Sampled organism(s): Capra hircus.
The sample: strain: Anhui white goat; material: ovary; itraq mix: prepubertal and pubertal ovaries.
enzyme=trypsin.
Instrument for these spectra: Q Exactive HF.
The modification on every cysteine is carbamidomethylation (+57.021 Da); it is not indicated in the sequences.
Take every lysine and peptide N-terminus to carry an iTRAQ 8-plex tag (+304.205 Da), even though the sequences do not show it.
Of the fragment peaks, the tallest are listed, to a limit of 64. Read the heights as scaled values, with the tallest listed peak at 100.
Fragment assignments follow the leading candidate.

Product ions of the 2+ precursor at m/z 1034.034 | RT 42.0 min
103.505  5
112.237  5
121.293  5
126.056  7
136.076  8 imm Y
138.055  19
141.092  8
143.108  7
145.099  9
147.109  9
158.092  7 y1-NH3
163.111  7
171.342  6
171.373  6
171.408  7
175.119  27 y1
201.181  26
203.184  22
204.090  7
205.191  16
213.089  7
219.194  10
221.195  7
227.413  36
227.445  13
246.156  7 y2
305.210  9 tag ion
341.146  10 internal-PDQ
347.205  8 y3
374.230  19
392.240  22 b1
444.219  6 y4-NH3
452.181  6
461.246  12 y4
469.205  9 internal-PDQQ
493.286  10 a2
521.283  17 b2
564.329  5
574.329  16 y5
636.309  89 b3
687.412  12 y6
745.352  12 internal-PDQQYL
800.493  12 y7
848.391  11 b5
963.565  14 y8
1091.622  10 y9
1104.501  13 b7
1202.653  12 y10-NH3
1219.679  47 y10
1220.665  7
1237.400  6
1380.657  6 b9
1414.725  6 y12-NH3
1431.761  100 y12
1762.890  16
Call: SEDPDQQYLILNTAR - 0.99
Calculated monoisotopic mass: 2066.0587 Da
Intensity explained: 63%
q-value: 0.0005
Organism: Capra hircus
Observed mass: 2066.053 Da
Residues the ladder does not order: P4-D5